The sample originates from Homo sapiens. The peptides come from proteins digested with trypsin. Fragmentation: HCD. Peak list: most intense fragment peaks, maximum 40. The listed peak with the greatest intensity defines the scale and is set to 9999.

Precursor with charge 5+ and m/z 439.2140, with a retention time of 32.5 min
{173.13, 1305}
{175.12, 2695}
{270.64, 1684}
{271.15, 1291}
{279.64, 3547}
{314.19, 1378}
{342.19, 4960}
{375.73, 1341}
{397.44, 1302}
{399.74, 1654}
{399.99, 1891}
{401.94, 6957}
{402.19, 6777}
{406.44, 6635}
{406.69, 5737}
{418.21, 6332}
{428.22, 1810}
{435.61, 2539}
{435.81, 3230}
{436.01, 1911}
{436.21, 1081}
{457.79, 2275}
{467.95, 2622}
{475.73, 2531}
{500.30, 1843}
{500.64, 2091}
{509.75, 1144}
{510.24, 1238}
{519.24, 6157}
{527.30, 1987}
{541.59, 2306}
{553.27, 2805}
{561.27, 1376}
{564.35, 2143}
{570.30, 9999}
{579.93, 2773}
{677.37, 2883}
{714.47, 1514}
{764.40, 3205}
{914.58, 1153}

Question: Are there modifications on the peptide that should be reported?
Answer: Yes. To report: carbamylation on the N-terminus.

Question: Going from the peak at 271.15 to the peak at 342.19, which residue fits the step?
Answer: Measured gap 71.04 versus residue mass 71.04: a match to alanine (A).

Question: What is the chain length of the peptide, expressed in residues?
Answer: Peptide length = 17 residues.

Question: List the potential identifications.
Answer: [+43.0058]-RAALDERYHSDFNRQDR
Probability: 99%
Runners-up: n/a

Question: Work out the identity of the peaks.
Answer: 175.12 [y1], 271.15 [b2], 314.19 [a3], 342.19 [b3], 428.22 [b7++], 435.61 [p-H2O^5], 435.81 [p-NH3^5], 436.01 [p-NH3^5 M+1], 436.21 [p-NH3^5 M+2], 475.73 [y7++], 509.75 [b8++], 510.24 [y8-H2O++], 519.24 [y8++], 541.59 [y12+++], 553.27 [b5-NH3], 570.30 [b5], 579.93 [y13+++]

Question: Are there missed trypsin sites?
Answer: Missed cleavages: 3; C-terminal to R1, R7 and R14.